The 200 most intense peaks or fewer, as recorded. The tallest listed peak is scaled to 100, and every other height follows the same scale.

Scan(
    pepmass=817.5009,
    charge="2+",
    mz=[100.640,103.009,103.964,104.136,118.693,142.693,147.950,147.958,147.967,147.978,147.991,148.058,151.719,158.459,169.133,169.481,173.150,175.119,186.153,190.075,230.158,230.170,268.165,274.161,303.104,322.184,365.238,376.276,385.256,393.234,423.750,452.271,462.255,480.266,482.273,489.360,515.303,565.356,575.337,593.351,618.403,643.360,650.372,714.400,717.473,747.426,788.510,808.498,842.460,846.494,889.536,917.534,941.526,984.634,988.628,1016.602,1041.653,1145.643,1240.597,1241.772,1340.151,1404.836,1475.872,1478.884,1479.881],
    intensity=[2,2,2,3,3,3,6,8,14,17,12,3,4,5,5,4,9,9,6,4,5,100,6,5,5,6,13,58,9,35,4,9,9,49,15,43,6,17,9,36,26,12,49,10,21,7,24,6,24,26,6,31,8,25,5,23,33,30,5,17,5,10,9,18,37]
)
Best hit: (tmt)-YSLGPVAVELK(tmt)
Conf.: firm, 99%
Chemical formula: C71[13C]8H130N14[15N]2O20
Monoisotopic mass: 1632.9856 Da
Bonds covered: 10 of 10
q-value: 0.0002
Measured neutral mass: 1632.987 Da
Order not fixed by the main ion series: none
Annotated peaks:
230.170	tag ion
268.165	internal-LGP
365.238	a1
376.276	y1
393.234	b1
452.271	a2
462.255	b2-H2O
480.266	b2
489.360	y2
565.356	a3
575.337	b3-H2O
593.351	b3
618.403	y3
650.372	b4
717.473	y4
747.426	b5
788.510	y5
808.498	prec-H2O++
846.494	b6
889.536	a7
917.534	b7
984.634	y7
1016.602	b8
1041.653	y8
1145.643	b9
1241.772	y10

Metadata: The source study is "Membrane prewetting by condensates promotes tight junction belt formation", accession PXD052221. The biological material was derived from Canis lupus familiaris. The sample: strain: MDCK-II. Proteins were cut into peptides with trypsin. The mass spectrometer was Orbitrap Fusion Lumos.